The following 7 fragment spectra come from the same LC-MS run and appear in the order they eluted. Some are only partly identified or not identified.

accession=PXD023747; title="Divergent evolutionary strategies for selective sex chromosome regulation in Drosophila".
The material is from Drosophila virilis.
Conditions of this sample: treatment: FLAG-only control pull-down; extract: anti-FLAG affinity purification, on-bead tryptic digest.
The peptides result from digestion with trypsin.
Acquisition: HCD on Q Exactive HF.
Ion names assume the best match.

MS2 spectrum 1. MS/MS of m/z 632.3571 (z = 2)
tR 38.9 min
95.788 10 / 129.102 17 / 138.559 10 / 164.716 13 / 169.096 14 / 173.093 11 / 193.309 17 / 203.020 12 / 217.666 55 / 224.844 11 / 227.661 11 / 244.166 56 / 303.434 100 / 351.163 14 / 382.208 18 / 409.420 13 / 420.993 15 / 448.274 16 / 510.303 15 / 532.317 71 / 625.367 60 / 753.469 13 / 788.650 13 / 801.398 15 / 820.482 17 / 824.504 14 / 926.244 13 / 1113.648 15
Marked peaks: 244.17: y2, 625.37: y7, 753.47: y8, 824.50: y9, 448.27: y10^2, 532.32: y12^2, 129.10: y1-H2O, 351.16: b4-H2O, 173.09: a2, 382.21: int. PAAAA
Leading candidate: EAPAAAKPAAAAPK
Probability correct: 0.90
PTMs: none | Taxon: Drosophila virilis | Order taken from the database: E1-A2, P3-A4, P8-A12, P13-K14

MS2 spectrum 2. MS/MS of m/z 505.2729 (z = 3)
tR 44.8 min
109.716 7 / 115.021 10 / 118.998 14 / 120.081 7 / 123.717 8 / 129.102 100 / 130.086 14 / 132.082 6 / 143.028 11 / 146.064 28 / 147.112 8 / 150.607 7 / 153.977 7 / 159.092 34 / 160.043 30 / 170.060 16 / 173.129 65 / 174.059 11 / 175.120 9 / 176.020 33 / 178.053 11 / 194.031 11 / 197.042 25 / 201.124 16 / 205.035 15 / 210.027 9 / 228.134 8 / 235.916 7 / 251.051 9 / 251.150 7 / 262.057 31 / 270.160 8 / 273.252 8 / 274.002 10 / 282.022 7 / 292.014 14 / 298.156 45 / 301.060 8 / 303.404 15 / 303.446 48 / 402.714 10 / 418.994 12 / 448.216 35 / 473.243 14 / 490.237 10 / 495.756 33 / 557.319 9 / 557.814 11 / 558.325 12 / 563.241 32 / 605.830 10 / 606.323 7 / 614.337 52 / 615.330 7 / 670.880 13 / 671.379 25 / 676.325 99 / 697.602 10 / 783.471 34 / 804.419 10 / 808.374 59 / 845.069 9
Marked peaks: 147.11: y1, 558.33: y6, 783.47: y8, 557.32: y11^2, 614.34: y12^2, 670.88: y13^2, 174.06: b1, 129.10: y1-H2O, 130.09: y1-NH3, 201.12: y2-NH3, 605.83: y12-NH3^2, 146.06: a1
Leading candidate: [+42.0106]-MLNSDKPKPTAAAK
Probability correct: 0.90
PTMs: acetylation on the N-terminus | Taxon: Drosophila virilis | Order taken from the database: S4-K6, P7-K8, P9-A13

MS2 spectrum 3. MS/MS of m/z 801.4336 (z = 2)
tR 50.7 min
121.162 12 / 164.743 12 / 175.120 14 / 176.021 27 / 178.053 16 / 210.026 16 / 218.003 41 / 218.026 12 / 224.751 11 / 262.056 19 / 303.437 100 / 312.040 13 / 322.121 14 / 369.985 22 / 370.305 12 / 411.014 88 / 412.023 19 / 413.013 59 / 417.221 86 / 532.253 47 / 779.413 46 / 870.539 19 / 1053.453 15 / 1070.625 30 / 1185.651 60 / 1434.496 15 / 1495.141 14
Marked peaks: 175.12: y1, 417.22: y4, 532.25: y5, 1070.63: b10, 1185.65: b11
Leading candidate: TATRVVLLTDDAGNR
Probability correct: 0.60
Next best: other 0.40

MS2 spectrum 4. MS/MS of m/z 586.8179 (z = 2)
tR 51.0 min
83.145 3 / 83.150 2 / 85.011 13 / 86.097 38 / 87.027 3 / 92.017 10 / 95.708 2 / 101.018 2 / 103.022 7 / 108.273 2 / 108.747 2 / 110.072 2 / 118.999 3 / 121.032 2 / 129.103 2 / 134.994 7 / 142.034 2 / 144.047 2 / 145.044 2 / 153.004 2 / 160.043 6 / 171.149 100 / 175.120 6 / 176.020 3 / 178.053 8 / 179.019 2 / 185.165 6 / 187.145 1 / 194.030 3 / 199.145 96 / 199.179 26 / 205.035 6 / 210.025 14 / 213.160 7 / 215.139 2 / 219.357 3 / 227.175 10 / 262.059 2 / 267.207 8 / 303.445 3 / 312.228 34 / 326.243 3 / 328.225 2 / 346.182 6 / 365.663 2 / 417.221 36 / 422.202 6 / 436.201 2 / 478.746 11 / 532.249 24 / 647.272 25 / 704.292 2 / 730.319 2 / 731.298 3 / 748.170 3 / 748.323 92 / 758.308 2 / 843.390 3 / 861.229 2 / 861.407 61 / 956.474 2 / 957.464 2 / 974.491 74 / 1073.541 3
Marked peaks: 175.12: y1, 346.18: y3, 417.22: y4, 532.25: y5, 647.27: y6, 748.32: y7, 861.41: y8, 974.49: y9, 199.15: b2, 312.23: b3, 730.32: y7-H2O, 731.30: y7-NH3, 365.66: y7-H2O^2, 843.39: y8-H2O, 422.20: y8-H2O^2, 956.47: y9-H2O, 957.46: y9-NH3, 478.75: y9-H2O^2, 171.15: a2, 185.17: int. VL-CO, 187.15: int. LT-CO, 199.18: int. LL-CO, 213.16: int. VL, 215.14: int. LT, 227.18: int. LL, 326.24: int. VLL, 328.23: int. LLT, 86.10: imm L/I
Leading candidate: VVLLTDDAGNR
Probability correct: 0.99
PTMs: none | Taxon: Drosophila virilis | Order taken from the database: G9-N10

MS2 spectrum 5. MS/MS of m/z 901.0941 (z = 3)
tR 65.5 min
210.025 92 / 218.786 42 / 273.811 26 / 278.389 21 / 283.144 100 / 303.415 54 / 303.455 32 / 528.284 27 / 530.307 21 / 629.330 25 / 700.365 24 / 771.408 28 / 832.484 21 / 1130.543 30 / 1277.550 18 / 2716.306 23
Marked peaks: 528.28: y4, 629.33: y5, 700.37: y6, 771.41: y7, 1130.54: y10, 283.14: a2
Leading candidate: FYYDGKPLELSEETEEAATFYAK
Probability correct: 0.60
Next best: other 0.40

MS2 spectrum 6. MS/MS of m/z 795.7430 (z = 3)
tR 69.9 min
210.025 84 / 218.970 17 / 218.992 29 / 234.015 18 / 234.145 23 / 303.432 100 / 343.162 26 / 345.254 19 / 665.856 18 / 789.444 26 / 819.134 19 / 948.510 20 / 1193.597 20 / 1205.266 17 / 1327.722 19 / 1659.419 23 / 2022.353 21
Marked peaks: 234.15: y2, 789.44: y9, 1193.60: y13, 948.51: y20^2, 343.16: b3
Leading candidate: [+42.0106]-GKDFDAIGFAKDFAAGGISAAVSK
Probability correct: 0.60
Next best: other 0.40

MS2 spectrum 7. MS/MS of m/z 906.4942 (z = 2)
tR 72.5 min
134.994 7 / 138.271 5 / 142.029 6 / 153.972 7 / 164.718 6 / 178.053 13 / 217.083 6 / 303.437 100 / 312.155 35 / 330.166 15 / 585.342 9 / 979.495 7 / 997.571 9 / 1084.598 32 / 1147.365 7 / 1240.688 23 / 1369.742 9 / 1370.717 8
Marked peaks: 585.34: y5, 997.57: y9, 1084.60: y10, 1240.69: y12, 1369.74: y13, 217.08: b2, 330.17: b3, 312.16: b3-H2O
Leading candidate: DTLLEGVSGILEHSLTK
Probability correct: 0.90
PTMs: none | Taxon: Drosophila virilis | Order taken from the database: D1-T2, G6-V7, G9-E12, H13-K17